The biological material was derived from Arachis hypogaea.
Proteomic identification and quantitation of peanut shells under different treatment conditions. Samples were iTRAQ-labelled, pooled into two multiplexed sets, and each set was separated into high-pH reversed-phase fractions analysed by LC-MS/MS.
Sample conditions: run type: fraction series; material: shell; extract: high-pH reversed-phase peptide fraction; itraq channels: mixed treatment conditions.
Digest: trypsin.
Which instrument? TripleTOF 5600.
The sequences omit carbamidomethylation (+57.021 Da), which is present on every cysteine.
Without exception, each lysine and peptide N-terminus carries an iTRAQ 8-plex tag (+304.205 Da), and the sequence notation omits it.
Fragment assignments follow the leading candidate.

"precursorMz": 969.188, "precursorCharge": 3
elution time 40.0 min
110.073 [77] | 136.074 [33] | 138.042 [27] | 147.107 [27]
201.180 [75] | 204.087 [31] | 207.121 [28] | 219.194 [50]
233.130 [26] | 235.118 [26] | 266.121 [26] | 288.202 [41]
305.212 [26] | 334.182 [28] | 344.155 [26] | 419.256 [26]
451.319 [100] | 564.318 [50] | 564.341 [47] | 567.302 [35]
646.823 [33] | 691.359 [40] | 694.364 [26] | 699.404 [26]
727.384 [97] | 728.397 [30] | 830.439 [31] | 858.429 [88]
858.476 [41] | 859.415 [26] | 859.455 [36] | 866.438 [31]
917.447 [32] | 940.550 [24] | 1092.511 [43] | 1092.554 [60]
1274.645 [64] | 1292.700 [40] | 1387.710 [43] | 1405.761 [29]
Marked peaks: 110.073 (imm(H)), 136.074 (imm(Y)), 235.118 (int. PH), 305.212 (whole tag), 451.319 (y1), 564.341 (b3), 646.823 (b9(2+)), 694.364 (b10-H2O(2+)), 699.404 (a4), 727.384 (b4), 830.439 (a5), 858.429 (b5), 1092.554 (b7), 1274.645 (b9-H2O), 1387.710 (y9), 1405.761 (b10)
Proposed sequence: STAYMPHLSLIYGDLTEEEK - 90%
Mods: only the fixed ones
Formula: C116[13C]14H205N29[15N]2O41S
Calculated monoisotopic mass: 2904.5040 Da
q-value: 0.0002
Organism: Arachis hypogaea
Residues whose order the peaks leave open: S1-A3, P6-H7, L8-S9, Y12-E19